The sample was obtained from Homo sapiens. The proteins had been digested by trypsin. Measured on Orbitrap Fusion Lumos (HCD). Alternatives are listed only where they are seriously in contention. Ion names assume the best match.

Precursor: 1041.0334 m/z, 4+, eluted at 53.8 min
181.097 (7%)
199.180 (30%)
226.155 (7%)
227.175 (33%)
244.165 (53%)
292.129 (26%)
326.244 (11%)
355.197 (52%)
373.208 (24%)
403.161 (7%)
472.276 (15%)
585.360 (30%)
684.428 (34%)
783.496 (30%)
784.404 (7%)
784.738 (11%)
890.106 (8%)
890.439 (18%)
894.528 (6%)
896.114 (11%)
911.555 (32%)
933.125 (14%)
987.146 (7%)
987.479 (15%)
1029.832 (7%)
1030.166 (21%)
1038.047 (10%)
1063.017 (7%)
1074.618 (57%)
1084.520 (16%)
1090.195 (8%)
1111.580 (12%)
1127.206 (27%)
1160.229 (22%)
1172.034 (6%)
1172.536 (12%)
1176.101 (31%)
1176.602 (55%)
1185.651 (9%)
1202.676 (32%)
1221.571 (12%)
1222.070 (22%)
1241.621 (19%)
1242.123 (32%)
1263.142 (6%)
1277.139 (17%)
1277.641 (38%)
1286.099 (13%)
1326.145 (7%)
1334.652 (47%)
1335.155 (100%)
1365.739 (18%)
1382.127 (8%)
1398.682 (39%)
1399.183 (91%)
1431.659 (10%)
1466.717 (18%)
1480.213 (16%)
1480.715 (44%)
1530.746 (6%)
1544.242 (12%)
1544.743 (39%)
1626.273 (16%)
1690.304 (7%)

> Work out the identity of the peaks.
a2+ = 199.180 | y2-H2O+ = 226.155 | b2+ = 227.175 | y2+ = 244.165 | int(QY) = 292.129 | b3+ = 326.244 | y3-H2O+ = 355.197 | y3+ = 373.208 | y4+ = 472.276 | y5+ = 585.360 | y6+ = 684.428 | y7+ = 783.496 | b19+++ = 784.404 | b19+++ M+1 = 784.738 | b22+++ = 890.106 | b22+++ M+1 = 890.439 | y8-NH3+ = 894.528 | y8+ = 911.555 | b24+++ = 987.146 | b24+++ M+1 = 987.479 | b25+++ = 1029.832 | b25+++ M+1 = 1030.166 | b17++ = 1038.047 | y9+ = 1074.618 | b18++ = 1111.580 | b19++ = 1176.101 | b19++ M+1 = 1176.602 | y10-NH3+ = 1185.651 | y10+ = 1202.676 | b20++ = 1241.621 | b20++ M+1 = 1242.123 | b21++ = 1277.139 | b21++ M+1 = 1277.641 | b22-NH3++ = 1326.145 | b22++ = 1334.652 | b22++ M+1 = 1335.155 | y11+ = 1365.739 | b23++ = 1398.682 | b23++ M+1 = 1399.183 | b24++ = 1480.213 | b24++ M+1 = 1480.715 | b25++ = 1544.242 | b25++ M+1 = 1544.743

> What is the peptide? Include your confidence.
ILVLDDTNHERERLEQLFEMADQYQYQVVLVEPK, 99%

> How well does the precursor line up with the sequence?
Expected m/z 1041.0295; deviation +3.8 ppm.

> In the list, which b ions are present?
b2, b3, b17, b18, b19, b20, b21, b22, b23, b24 and b25.